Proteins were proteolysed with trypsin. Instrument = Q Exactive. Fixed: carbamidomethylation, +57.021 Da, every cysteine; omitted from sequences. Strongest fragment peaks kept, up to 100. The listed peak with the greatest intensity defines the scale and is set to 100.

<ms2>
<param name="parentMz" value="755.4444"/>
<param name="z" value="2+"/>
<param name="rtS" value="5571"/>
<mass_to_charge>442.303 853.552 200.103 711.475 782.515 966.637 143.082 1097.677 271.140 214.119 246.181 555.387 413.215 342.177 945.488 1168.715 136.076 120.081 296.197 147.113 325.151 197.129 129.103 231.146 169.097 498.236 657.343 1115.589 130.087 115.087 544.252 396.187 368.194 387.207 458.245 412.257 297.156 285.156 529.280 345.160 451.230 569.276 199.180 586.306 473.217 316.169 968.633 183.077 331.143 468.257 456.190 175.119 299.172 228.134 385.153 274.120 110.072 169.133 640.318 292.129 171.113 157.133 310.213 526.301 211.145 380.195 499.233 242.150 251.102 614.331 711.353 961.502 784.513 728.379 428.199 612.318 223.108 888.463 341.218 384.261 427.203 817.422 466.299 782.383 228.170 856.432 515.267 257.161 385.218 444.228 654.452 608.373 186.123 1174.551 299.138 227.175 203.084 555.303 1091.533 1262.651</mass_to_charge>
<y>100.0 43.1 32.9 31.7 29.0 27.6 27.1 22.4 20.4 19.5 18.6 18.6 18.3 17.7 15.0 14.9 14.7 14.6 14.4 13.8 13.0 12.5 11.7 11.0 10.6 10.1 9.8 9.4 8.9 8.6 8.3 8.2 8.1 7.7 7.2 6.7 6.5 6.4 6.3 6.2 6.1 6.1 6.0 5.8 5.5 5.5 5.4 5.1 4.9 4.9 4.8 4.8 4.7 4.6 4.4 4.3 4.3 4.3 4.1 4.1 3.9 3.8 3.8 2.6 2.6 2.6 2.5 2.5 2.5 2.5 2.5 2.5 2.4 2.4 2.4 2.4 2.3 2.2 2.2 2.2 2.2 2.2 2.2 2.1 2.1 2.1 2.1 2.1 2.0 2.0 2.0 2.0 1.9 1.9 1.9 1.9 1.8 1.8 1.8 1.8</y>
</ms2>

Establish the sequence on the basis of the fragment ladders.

The precursor has m/z 755.4444 and charge 2+, which gives a neutral mass of 1508.874 Da.

The y series goes from the C-terminus, and its starting value is water plus a proton (19.018):
y1 147.113: +128.095 = K
y2 246.181: +99.068 = V
y4 442.303: +196.122 = a gap that may be P + V (this step gives no order)
y5 555.387: +113.084 = L/I
y6 654.452: +99.065 = V
y7 711.475: +57.023 = G
y8 782.515: +71.040 = A
y9 853.552: +71.037 = A
y10 966.637: +113.085 = L/I
y11 1097.677: +131.040 = M
y12 1168.715: +71.038 = A
From the last y ion to the whole peptide (MH+): 341.17 = a gap of unknown composition

Reading the b ions from the N-terminus, with a proton (1.007) as the start:
b2 143.082: +142.075 = possibly A + A
b3 214.119: +71.037 = A
b4 342.177: +128.058 = Q
b5 413.215: +71.038 = A
b6 544.252: +131.037 = M
b7 657.343: +113.091 = L/I
b8 728.379: +71.036 = A
b(n) 856.432: +128.053 = a gap that may be Q, or A + G (this step gives no order)

So far the sequence reads <gap 142.075>AQAMLAAGVL<gap 196.122>VK, with masses in place of the unread parts. Read L as L or I.

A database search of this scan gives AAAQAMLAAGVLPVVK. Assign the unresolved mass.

142.075 = AA (calculated 142.074)
196.122 = PV (calculated 196.121)
The peptide's calculated mass is 1508.875 Da.

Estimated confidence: 99%
Assignments: y1 = 147.113, y2 = 246.181, y4 = 442.303, y5 = 555.387, y6 = 654.452, y7 = 711.475, y8 = 782.515, y9 = 853.552, y10 = 966.637, y11 = 1097.677, y12 = 1168.715, b2 = 143.082, b3 = 214.119, b4 = 342.177, b5 = 413.215, b6 = 544.252, b7 = 657.343, b8 = 728.379, b10 = 856.432, y1-H2O = 129.103, y1-NH3 = 130.087, y2-H2O = 228.170, b4-NH3 = 325.151, b5-NH3 = 396.187, b7-NH3 = 640.318, b8-NH3 = 711.353, b9-NH3 = 782.383, a2 = 115.087, a3 = 186.123, a5 = 385.218, internal PV-CO = 169.133, internal PV = 197.129, internal AQ = 200.103, internal AM = 203.084, internal LP = 211.145, internal AGV = 228.134, internal AAQ = 271.140, internal PVV = 296.197, internal AAGV = 299.172, internal VLP = 310.213, internal AML = 316.169, internal QAM = 331.143, internal AGVL = 341.218, internal AMLA = 387.207, internal QAML = 444.228